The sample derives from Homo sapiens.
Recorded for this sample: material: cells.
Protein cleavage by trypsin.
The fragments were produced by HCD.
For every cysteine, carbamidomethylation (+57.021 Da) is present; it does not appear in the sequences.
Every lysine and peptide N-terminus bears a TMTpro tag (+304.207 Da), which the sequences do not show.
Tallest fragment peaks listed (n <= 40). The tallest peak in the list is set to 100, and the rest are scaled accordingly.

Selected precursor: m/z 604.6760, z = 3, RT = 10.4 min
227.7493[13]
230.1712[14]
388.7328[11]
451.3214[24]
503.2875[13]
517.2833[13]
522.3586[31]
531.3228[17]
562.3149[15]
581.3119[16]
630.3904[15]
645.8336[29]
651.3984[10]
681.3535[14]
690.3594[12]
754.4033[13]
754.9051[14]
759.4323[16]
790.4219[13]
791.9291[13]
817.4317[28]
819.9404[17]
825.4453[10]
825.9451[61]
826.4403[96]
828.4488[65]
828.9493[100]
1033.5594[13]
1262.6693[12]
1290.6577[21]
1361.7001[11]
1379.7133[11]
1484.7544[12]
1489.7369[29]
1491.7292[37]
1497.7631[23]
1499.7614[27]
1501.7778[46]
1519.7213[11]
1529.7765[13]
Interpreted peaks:
- y1, 451.3214
- y2, 522.3586
- y3, 651.3984
- b4²⁺, 388.7328
- b6, 1033.5594
- b6²⁺, 517.2833
- b7²⁺, 581.3119
- b8, 1290.6577
- b8²⁺, 645.8336
- b9, 1361.7001
- b9²⁺, 681.3535
- b2-NH3, 531.3228
- b3-NH3, 630.3904
- b4-NH3, 759.4323
- a8, 1262.6693
Plausible peptides:
- SRVEQEQEAK (99%)
Molecular formula: C64[13C]14H132N18[15N]4O26
Monoisotopic mass: 1811.0034 Da
Error: +1.5 ppm
Intensity explained: 26%
Backbone bonds with an ion: 5 of 9
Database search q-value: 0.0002
From protein: Ran-binding protein 3 (RANBP3, Q9H6Z4)
Location: 513-522
Taxon: Homo sapiens
Neutral mass: 1811.006 Da
Order not shown by the fragments: S1-E4, Q5-E6